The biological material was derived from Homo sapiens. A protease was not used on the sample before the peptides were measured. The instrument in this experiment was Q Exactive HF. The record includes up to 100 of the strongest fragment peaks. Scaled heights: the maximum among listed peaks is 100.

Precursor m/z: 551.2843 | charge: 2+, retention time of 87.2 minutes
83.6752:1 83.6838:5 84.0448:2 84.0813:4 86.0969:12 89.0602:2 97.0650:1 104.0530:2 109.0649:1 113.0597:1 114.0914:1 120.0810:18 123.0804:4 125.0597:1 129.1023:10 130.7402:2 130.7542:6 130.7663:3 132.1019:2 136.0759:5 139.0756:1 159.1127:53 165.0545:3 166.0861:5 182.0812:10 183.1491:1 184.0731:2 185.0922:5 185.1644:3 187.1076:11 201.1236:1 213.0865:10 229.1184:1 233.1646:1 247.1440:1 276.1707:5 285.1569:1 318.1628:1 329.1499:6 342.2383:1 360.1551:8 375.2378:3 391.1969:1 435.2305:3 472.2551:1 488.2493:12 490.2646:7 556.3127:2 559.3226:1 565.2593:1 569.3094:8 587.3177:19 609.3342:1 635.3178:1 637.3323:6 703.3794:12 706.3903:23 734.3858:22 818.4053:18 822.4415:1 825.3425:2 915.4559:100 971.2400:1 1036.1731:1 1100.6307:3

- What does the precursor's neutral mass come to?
  Using (m/z − 1.00728) × 2, the mass is 1100.554 Da.

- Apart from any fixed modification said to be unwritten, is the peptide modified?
  Modifications to report: none.

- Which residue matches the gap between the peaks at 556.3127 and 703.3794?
  The gap amounts to 147.0667; the matching residue is phenylalanine (F) at residue mass 147.0684.

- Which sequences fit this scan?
  SVPDFKVFY
Chance of being right: 0.99
Other candidates: nothing close

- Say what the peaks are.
  y1 = 182.0812; y2 = 329.1499; y4 = 556.3127; y5 = 703.3794; y6 = 818.4053; y7 = 915.4559; b2 = 187.1076; a2 = 159.1127; internal-PD-CO = 185.0922; internal-PD = 213.0865; internal-VF = 247.1440; internal-FK = 276.1707; internal-PDF = 360.1551; internal-FKV = 375.2378; internal-DFK = 391.1969; internal-PDFK = 488.2493; internal-DFKV = 490.2646; internal-PDFKV = 587.3177; internal-PDFKVF = 734.3858; imm. K-NH3 = 84.0813; imm. F = 120.0810; imm. Y = 136.0759

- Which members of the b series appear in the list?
  b2.

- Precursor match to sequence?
  Error -0.2 ppm vs. calculated m/z 551.2844.

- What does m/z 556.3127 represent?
  Peak at m/z 556.3127, assigned y4: the last 4 residues (KVFY), charge 1+.

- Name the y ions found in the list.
  y1, y2, y4, y5, y6 and y7.